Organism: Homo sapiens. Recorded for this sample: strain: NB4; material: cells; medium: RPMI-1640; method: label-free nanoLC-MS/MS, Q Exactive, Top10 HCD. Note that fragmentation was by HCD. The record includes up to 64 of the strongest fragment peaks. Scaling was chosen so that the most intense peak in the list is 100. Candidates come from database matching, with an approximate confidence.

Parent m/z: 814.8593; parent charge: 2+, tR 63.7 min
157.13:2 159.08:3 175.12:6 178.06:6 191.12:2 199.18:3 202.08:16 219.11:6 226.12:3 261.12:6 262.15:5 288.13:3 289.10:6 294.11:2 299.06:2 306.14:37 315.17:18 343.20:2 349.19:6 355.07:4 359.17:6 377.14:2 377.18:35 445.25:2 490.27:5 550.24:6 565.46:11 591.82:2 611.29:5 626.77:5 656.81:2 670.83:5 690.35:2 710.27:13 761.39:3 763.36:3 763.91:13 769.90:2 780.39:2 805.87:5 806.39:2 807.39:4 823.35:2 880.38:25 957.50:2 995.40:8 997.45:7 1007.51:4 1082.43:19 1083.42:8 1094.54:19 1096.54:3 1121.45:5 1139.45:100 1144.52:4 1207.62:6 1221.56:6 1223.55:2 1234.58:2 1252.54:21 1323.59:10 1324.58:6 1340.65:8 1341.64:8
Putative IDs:
1. SAFAIGSDGLC[Carbamidomethyl]C[Carbamidomethyl]QSR (firm)
Modified residues: carbamidomethylation on C11 and carbamidomethylation on C12
Elemental formula: C65H105N21O24S2
Theoretical neutral mass: 1627.7083 Da
Mass error: -2.6 ppm
Protein match: ATP-dependent RNA helicase DDX1 (DDX1, Q92499)
Taxon: Homo sapiens
Measured neutral mass: 1627.704 Da
Order taken from the database: S1-A2, C12-Q13
Annotated peaks: {"b(2)": 159.08, "y(1)": 175.12, "internal-AF-CO": 191.12, "internal-AF": 219.11, "y(2)": 262.15, "b(3)-H2O": 288.13, "internal-C[Carbamidomethyl]Q": 289.10, "b(3)": 306.14, "a(4)": 349.19, "b(4)-H2O": 359.17, "b(4)": 377.18, "b(5)": 490.27, "y(4)": 550.24, "y(11) 2+": 626.77, "y(5)": 710.27, "y(6)": 823.35, "y(7)": 880.38, "y(8)": 995.40, "y(9)": 1082.43, "y(10)-H2O": 1121.45, "y(10)": 1139.45, "y(11)": 1252.54, "y(12)": 1323.59}